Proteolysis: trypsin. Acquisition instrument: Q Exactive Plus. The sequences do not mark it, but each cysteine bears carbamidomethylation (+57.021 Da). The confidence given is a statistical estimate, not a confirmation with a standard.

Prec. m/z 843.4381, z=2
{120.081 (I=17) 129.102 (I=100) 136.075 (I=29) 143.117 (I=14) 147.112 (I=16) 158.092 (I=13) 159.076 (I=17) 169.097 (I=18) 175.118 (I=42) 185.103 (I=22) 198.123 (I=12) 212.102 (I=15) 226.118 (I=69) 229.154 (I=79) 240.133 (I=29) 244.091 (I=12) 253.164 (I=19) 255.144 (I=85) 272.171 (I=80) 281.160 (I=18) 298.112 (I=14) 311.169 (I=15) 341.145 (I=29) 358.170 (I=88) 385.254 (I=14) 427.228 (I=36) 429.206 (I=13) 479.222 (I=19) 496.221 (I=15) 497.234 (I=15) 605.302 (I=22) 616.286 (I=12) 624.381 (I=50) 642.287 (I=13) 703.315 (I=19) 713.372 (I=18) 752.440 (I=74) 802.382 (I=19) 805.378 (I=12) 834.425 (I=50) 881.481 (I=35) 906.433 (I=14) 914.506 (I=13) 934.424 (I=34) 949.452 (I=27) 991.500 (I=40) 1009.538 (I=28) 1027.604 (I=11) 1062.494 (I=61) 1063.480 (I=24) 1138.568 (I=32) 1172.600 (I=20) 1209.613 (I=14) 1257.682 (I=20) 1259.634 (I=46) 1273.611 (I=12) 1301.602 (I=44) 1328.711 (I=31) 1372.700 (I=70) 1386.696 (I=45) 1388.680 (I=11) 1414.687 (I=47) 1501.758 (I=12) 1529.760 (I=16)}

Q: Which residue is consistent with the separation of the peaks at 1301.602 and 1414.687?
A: A residue mass of 113.084, that of leucine or isoleucine (L/I), matches the observed gap of 113.085.

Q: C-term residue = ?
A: R = arginine.

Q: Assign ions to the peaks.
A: 136.075 (Y immonium); 158.092 (y1-NH3); 169.097 (internal AP); 175.118 (y1); 185.103 (b1); 226.118 (internal GAP); 240.133 (internal APA); 255.144 (y2-NH3); 272.171 (y2); 281.160 (b2-NH3); 311.169 (internal APAA); 385.254 (y3); 427.228 (b3); 496.221 (b8^2); 497.234 (b4-NH3); 624.381 (y6); 752.440 (y8); 805.378 (b6); 834.425 (precursor-H2O^2); 881.481 (y9); 906.433 (a7); 934.424 (b7); 1009.538 (y10); 1172.600 (y11); 1259.634 (y12); 1273.611 (a12); 1301.602 (b12); 1386.696 (a13); 1388.680 (y13); 1414.687 (b13); 1501.758 (y14)

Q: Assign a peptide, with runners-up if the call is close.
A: (+27.99)-RIESYQEGAPAAIPR
Match confidence: good

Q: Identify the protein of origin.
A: Carbonic anhydrase (CA, Q945G8), residues 225 to 239.

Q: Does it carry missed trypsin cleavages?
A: Yes: after R1 (1 in all).